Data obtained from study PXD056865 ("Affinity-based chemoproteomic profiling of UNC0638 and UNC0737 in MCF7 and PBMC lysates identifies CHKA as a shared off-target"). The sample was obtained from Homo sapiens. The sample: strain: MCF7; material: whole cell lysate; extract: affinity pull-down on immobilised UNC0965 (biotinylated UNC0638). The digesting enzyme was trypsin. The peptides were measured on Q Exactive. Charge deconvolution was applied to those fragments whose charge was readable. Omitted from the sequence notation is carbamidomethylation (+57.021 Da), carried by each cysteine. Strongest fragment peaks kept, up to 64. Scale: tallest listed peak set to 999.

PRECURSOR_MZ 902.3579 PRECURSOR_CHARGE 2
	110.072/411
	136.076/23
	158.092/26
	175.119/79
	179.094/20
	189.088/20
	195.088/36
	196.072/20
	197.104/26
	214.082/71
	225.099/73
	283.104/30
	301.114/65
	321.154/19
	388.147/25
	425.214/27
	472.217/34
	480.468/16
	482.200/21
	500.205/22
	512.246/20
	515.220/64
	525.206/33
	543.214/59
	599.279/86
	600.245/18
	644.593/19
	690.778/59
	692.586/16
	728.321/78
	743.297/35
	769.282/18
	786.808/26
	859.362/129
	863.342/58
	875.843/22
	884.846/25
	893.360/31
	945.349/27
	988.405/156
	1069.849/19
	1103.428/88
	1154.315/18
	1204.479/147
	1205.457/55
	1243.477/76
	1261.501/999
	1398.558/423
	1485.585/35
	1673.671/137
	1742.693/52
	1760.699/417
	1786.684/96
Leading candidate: (+43.01)-STSSHGTDEMESSSYR
Match probability: 0.90
PTMs: carbamylation on the N-terminus; Elemental formula: C69H106N22O33S; Precursor error: -0.0 ppm; Matched intensity: 78%; Cleavages seen: 14 of 15; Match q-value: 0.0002; Taxon: Homo sapiens; Measured neutral mass: 1802.701 Da; Stretches of unproven order: S14-Y15
Marked peaks: 110.072 [imm H] | 136.076 [imm Y] | 158.092 [y1-17] | 175.119 [y1] | 189.088 [internal TS] | 195.088 [internal HG] | 197.104 [internal SH-28] | 214.082 [b2-18] | 225.099 [internal SH] | 301.114 [b3-18] | 321.154 [y2-17] | 388.147 [b4-18] | 425.214 [y3] | 512.246 [y4] | 515.220 [a5] | 525.206 [b5-18] | 543.214 [b5] | 599.279 [y5] | 690.778 [y12-18(2+)] | 728.321 [y6] | 743.297 [y13(2+)] | 786.808 [y14(2+)] | 859.362 [y7] | 893.360 [parent-18(2+)] | 945.349 [b9] | 988.405 [y8] | 1103.428 [y9] | 1204.479 [y10] | 1243.477 [y11-18] | 1261.501 [y11] | 1398.558 [y12] | 1485.585 [y13] | 1673.671 [y15]